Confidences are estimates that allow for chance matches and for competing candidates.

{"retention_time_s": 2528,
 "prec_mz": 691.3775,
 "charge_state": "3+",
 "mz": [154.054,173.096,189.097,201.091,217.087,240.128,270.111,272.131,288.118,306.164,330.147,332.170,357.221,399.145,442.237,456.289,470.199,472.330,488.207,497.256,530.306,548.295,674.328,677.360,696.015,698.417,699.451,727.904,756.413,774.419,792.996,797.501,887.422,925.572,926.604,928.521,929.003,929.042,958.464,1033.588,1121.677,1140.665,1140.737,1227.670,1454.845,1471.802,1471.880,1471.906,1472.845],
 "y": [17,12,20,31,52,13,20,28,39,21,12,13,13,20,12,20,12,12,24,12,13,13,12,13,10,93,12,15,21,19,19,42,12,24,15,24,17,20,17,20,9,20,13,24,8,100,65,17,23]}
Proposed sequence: SEAEAIPFSSQKVPEILAR - 99%
Mods: none
Cleavages seen: 10 of 18
Residues whose order the peaks leave open: S1-E2, E4-A5, I6-F8, S10-Q11, I16-R19
Fragment annotation: 1471.802 (b14), 698.417 (y6), 217.087 (b2), 797.501 (y7), 288.118 (b3), 201.091 (int(EA)), 488.207 (b5), 1227.670 (y11), 925.572 (y8), 928.521 (y17^2+), 1140.665 (y10), 270.111 (b3-H2O), 399.145 (b4-H2O), 727.904 (y13-NH3^2+), 173.096 (int(EA-CO)), 472.330 (y4), 470.199 (b5-H2O), 1454.845 (y13-NH3)

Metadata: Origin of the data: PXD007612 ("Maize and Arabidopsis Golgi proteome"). Organisms in this study: Arabidopsis thaliana and Zea mays. Sucrose-gradient flotation centrifugation of membranes, optional free-flow electrophoresis fractionation, acetone precipitation, overnight trypsin digestion; nanoLC on C18 ChromXP trap and analytical columns (120 min) coupled to a TripleTOF 5600 plus. Cleaved with trypsin. The measurements were made on TripleTOF 5600.